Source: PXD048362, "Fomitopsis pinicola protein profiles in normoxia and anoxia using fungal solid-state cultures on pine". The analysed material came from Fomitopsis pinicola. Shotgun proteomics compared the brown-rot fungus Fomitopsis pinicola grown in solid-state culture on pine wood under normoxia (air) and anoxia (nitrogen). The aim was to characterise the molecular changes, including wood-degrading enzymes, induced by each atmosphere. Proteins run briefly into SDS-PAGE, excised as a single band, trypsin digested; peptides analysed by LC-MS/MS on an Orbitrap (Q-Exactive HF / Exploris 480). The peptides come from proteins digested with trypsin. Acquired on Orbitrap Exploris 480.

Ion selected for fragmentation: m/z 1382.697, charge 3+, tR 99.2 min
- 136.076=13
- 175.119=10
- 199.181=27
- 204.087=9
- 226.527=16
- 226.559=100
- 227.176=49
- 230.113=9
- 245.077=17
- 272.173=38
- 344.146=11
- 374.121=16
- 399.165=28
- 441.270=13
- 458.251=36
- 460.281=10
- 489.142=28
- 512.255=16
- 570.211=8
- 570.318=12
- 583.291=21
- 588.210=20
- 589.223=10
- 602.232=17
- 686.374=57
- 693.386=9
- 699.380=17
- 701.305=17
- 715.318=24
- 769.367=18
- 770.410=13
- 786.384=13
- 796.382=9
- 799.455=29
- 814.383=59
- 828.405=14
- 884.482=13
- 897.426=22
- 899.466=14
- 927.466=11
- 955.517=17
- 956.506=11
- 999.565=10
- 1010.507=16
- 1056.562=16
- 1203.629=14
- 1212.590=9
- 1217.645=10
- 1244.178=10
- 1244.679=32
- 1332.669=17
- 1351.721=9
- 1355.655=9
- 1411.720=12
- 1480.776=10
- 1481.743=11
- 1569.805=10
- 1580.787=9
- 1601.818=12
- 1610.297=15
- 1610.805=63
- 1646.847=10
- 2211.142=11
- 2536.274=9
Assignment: ILVDEEDIPWDLAWQITTNTFFFTNHTVLPEALEK [90%]
Mods: none; Chemical formula: C194H285N43O58; Theoretical neutral mass: 4145.0674 Da; Matched intensity: 35%; Backbone bonds with an ion: 10 of 34; Order taken from the database: V3-D4, E6-D7, P9-F23, T24-H26, T27-V28, P30-E31, A32-K35
Peak assignments: 199.181 [a2], 227.176 [b2], 344.146 [internal VDE], 374.121 [internal DEE], 399.165 [internal PWD], 441.270 [b4], 460.281 [y4], 570.318 [b5], 583.291 [internal PWDLA], 686.374 [y6], 769.367 [internal PWDLAW], 786.384 [a7], 799.455 [y7], 814.383 [b7], 899.466 [a8], 927.466 [b8], 999.565 [y9], 1351.721 [y12], 1480.776 [y13-H2O], 1610.297 [y27++]